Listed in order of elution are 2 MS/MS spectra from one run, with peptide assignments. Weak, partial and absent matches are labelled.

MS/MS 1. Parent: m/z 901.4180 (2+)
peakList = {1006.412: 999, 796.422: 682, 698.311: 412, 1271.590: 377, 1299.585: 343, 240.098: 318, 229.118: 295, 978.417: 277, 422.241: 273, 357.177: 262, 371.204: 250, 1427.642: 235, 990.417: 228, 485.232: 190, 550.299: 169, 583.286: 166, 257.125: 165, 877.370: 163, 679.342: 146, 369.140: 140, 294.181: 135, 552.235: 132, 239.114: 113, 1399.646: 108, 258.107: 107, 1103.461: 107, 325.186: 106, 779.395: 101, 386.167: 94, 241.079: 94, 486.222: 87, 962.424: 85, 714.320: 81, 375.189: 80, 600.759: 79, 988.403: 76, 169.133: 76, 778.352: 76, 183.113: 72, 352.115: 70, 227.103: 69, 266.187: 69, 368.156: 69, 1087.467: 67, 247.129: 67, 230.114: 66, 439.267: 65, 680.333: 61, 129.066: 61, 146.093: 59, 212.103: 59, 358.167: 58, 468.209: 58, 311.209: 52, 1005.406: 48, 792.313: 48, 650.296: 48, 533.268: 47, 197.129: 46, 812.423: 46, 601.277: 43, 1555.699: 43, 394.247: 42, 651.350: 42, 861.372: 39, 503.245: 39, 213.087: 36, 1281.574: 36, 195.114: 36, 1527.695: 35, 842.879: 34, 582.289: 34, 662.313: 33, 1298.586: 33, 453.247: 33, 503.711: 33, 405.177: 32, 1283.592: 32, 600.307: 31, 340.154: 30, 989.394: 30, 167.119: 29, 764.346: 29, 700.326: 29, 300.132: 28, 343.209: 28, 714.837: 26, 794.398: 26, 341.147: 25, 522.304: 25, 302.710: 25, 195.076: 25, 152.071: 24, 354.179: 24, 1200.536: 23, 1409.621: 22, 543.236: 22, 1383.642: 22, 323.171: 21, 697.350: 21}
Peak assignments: no ion series assigned
Interpretation: none found

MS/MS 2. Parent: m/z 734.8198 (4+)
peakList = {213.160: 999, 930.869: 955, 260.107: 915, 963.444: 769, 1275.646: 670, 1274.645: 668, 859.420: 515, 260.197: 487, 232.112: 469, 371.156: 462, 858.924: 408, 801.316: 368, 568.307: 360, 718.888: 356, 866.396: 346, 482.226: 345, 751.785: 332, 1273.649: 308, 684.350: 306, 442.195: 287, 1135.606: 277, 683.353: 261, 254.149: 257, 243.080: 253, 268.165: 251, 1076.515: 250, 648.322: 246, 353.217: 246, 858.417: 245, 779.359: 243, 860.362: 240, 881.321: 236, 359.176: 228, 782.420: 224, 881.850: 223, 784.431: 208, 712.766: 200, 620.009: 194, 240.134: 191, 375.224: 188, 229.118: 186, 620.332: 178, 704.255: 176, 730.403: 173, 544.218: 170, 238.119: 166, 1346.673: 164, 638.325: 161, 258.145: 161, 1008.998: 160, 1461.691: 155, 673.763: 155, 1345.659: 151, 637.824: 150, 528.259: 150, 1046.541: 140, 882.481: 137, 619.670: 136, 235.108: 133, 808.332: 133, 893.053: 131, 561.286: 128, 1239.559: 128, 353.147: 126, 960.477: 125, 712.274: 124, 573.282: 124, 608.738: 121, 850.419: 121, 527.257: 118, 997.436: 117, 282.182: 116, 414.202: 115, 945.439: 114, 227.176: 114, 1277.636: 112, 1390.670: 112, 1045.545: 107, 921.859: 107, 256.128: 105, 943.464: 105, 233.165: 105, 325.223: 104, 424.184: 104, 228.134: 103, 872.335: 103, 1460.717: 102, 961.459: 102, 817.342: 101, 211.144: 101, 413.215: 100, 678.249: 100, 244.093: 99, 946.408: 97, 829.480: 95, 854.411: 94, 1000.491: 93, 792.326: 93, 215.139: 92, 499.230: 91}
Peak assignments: 260.197 -> y2 +LK; 375.224 -> y3 +D; 561.286 -> y5 +AD; 648.322 -> y6 +S; 779.359 -> y7 +M; 866.396 -> y8 +S; 963.444 -> y9 +P; 482.226 -> y9++; 1076.515 -> y10 +I; 1390.670 -> y14; 1461.691 -> y15 +A; 997.436 -> y19++; 893.053 -> y25+++; 946.408 -> y26+++ +C[Carbamidomethyl]; 260.107 -> b2 +VC[Carbamidomethyl]; 359.176 -> b3 +V; 673.763 -> b11++; 930.869 -> b17++; 945.439 -> y9-H2O; 921.859 -> b17-H2O++; 232.112 -> a2; 244.093 -> internal AGD
Interpretation: VC[Carbamidomethyl]VFGDQHHLDEAAAGDIPSMSADDLK, carrying a calcium ion in place of two protons (+37.947 Da) at an undetermined site (90%)

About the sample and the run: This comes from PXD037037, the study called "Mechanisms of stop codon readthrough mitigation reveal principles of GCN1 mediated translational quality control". The study covers Caenorhabditis elegans and Homo sapiens. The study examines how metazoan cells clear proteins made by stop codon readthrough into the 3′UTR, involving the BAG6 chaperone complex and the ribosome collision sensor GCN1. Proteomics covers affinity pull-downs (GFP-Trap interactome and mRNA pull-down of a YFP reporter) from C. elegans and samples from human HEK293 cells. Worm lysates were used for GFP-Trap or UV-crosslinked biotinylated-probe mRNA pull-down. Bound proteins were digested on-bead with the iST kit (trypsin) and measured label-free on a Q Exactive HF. Proteins were proteolysed with trypsin. Acquired on Q Exactive HF with HCD.